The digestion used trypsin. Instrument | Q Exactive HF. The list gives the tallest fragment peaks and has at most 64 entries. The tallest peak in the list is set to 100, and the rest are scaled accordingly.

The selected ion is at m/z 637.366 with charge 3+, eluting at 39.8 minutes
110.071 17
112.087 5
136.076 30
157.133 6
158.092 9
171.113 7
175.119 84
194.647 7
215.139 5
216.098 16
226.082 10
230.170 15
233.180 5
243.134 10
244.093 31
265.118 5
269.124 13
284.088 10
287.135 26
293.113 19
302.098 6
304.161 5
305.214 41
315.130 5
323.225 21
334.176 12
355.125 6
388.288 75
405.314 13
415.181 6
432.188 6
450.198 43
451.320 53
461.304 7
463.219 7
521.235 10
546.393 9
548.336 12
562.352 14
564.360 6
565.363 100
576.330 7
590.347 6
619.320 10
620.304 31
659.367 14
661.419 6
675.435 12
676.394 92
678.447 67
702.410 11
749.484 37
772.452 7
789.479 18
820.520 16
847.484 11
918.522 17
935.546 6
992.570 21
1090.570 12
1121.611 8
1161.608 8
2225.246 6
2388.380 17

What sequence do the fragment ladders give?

At charge 3+, a precursor m/z of 637.366 gives a neutral mass of 1909.076 Da.

y series, read from the C-terminus, starting from water plus a proton (19.018):
y1 451.320: +432.302 = K(+304.21)
y2 565.363: +114.043 = N
y3 678.447: +113.084 = L/I
y4 749.484: +71.037 = A
y5 820.520: +71.036 = A
y6 935.546: +115.026 = D
y7 992.570: +57.024 = G
y8 1121.611: +129.041 = E
Difference between MH+ and the last y ion: 788.47 = a gap of unknown composition

b fragments, read from the N-terminus, starting with one proton (1.007):
b2 244.093: +243.086 = a gap that could be D + Q, or E + N, or G + W
b3 676.394: +432.301 = K(+304.21)
b4 789.479: +113.085 = L/I
b5 918.522: +129.043 = E
b7 1090.570: +172.048 = a gap that could be D + G
b8 1161.608: +71.038 = A

Putting the steps together: <243.086>K[TMTpro]LEGDAALNK[TMTpro]. This is not a full sequence. L stands for leucine or isoleucine, which have the same mass.

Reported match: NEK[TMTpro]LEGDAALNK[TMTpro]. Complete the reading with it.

NE accounts for the 243.086 gap (calc. 243.086).
Total: 1909.077 Da calculated, 1909.076 Da from the precursor.

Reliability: 99%
Fragment ions: 215.139 internal LE-CO, 216.098 a2, 226.082 b2-H2O, 243.134 internal LE, 244.093 b2, 284.088 internal EGD-H2O, 302.098 internal EGD, 305.214 intact tag, 315.130 internal GDAA, 415.181 internal LEGD, 451.320 y1, 546.393 internal K[TMTpro]L, 548.336 y2-NH3, 562.352 internal EK[TMTpro], 565.363 y2, 659.367 b3-NH3, 661.419 y3-NH3, 675.435 internal EK[TMTpro]L, 676.394 b3, 678.447 y3, 749.484 y4, 772.452 b4-NH3, 789.479 b4, 820.520 y5, 918.522 b5, 935.546 y6, 992.570 y7, 1090.570 b7, 1121.611 y8, 1161.608 b8